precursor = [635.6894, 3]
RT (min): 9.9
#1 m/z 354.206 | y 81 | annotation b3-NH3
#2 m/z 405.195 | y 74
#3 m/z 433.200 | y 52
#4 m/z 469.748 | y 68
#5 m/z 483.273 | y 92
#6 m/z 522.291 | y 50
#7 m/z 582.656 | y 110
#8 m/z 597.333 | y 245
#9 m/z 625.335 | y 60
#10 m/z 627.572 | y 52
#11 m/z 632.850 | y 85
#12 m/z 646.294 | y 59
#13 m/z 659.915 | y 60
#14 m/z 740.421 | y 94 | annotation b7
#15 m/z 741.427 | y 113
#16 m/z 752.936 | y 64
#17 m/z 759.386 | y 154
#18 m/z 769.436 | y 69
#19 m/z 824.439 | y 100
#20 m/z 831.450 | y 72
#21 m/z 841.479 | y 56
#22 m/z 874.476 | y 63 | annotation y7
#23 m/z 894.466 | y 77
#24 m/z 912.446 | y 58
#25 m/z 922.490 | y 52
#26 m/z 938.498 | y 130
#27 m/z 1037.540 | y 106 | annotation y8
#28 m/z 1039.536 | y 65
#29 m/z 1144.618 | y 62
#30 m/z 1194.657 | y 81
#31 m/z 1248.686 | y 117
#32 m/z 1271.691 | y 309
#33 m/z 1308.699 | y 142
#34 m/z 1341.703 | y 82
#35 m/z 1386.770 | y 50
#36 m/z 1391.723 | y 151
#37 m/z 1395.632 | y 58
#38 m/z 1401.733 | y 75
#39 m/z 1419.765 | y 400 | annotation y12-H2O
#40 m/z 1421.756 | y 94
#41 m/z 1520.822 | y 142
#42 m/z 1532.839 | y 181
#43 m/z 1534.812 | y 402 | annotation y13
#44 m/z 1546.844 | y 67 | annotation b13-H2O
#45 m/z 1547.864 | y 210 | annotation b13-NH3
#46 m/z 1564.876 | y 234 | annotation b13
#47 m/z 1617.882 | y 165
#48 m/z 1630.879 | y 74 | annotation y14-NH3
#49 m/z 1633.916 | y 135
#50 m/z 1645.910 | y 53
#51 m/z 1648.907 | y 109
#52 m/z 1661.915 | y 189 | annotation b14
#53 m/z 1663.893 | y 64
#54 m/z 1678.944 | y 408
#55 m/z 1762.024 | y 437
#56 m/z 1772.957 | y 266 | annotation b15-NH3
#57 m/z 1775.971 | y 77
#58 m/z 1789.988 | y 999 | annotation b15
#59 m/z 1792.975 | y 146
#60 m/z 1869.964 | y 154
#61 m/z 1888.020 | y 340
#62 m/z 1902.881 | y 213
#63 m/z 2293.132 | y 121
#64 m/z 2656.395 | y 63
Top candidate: KELPSGKKYLRYTPQP (90%)
Chemical formula: C88H141N23O24
Monoisotopic mass: 1904.0520 Da
Error: -2.9 ppm
Matched intensity: 35%
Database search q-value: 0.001
Observed mass: 1904.046 Da
Residues the ladder does not order: K1-L3, P4-K7, L10-T13

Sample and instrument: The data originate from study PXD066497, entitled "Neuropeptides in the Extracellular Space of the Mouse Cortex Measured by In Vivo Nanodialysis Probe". Biological source: Mus musculus. Neuropeptides in the extracellular space of mouse primary somatosensory cortex were sampled in vivo with a membrane-free silicon nanodialysis probe and analysed by LC-MS (DDA-PASEF discovery, PRM-PASEF targeted). Somatosensory cortex tissue extracts were analysed by DDA to build a spectral library and to compare peptides with local mRNA expression. No protease was used to prepare these peptides. Measurements were performed with timsTOF Pro as the instrument.